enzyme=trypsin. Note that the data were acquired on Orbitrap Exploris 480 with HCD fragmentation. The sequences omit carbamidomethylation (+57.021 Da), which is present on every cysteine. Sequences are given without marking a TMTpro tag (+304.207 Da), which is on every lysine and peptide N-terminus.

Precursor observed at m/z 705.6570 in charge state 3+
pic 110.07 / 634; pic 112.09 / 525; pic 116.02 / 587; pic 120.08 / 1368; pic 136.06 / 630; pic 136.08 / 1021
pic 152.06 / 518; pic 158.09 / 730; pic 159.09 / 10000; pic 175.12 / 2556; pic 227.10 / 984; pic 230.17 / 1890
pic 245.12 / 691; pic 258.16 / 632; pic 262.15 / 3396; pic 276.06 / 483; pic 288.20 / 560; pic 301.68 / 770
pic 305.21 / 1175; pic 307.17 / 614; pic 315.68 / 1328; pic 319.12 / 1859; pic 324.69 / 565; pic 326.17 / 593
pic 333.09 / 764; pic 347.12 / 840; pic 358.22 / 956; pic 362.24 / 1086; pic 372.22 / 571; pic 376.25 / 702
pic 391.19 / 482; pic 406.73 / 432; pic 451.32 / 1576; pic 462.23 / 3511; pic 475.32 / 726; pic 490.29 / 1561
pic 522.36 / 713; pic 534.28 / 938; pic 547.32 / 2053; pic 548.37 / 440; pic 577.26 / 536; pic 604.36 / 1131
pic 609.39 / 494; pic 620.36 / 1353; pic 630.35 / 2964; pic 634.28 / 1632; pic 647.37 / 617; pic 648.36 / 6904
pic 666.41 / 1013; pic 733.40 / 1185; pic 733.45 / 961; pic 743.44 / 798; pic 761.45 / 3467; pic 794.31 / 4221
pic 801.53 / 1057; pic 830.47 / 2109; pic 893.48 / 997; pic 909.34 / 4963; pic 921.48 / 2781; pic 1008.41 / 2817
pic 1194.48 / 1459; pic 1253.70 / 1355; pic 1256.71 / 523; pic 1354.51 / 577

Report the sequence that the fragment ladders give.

A precursor at m/z 705.6570 with charge 3+ means a neutral mass of 2113.949 Da.

Take water plus a proton (19.018) as the start and read the y series from the C-terminus:
y1 175.12: +156.10 = R
y2 262.15: +87.03 = S
y3 391.19: +129.04 = E
y4 462.23: +71.04 = A
y5 577.26: +115.03 = D
y6 634.28: +57.02 = G
y7 794.31: +160.03 = C(+57.02)
y8 909.34: +115.03 = D
y9 1008.41: +99.07 = V
y10 1194.48: +186.07 = W
y11 1354.51: +160.03 = C(+57.02)
Going from the last y ion to the whole peptide (MH+): 760.45 = a stretch that the mass alone does not identify

b series, N-terminal residue first, counted from a proton (1.007):
b1 362.24: +361.23 = G with the terminal +304.21
b2 490.29: +128.05 = Q
b3 547.32: +57.03 = G
b4 648.36: +101.04 = T
b5 761.45: +113.09 = L/I
b6 921.48: +160.03 = C(+57.02)

It matches GQGTICWVDCGDAESR, which is 2113.948 Da by calculation. These steps cannot tell L from I.

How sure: almost certain
Peaks accounted for:
175.12	y1
262.15	y2
391.19	y3
462.23	y4
577.26	y5
634.28	y6
794.31	y7
909.34	y8
1008.41	y9
1194.48	y10
1354.51	y11
362.24	b1
490.29	b2
547.32	b3
648.36	b4
761.45	b5
921.48	b6
158.09	y1-NH3
245.12	y2-NH3
630.35	b4-H2O
743.44	b5-H2O
733.45	a5
893.48	a6
276.06	internal DC
319.12	internal CW-CO
333.09	internal DCG
347.12	internal CW
112.09	immonium R-NH3
159.09	immonium W
305.21	cleaved tag